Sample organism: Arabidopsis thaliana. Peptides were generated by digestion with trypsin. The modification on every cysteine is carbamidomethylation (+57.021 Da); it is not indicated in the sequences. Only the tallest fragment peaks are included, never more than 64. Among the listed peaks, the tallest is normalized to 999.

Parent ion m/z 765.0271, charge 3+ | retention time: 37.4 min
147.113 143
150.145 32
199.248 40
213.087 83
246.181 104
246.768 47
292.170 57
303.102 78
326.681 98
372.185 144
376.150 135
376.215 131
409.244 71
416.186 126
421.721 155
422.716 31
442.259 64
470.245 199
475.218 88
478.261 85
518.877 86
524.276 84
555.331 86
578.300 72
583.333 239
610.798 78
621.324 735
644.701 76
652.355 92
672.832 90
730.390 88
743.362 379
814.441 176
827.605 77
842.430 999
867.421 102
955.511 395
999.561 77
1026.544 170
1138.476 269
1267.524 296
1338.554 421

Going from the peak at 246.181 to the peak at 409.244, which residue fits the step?
The two peaks differ by 163.063; this matches tyrosine (Y), residue mass 163.063.

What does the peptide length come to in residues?
The peptide is 19 residues long.

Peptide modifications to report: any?
No modifications to list.

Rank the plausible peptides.
RNAQLCVLAEDCNQPDYVK
ID confidence: high

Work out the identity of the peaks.
147.113 is y1, 246.181 is y2, 409.244 is y3, 524.276 is y4, 621.324 is y5, 1138.476 is y9, 1267.524 is y10, 1338.554 is y11, 470.245 is b4, 583.333 is b5, 292.170 is b5²⁺, 743.362 is b6, 372.185 is b6²⁺, 842.430 is b7, 421.721 is b7²⁺, 955.511 is b8, 478.261 is b8²⁺, 1026.544 is b9, 578.300 is b10²⁺, 814.441 is a7, 213.087 is int PD, 376.150 is int PDY, 475.218 is int PDYV

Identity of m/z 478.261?
The ion observed at m/z 478.261 is b8²⁺. It represents the first 8 residues (RNAQLCVL), charge 2+.

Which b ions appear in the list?
b4, b5, b6, b7, b8, b9 and b10.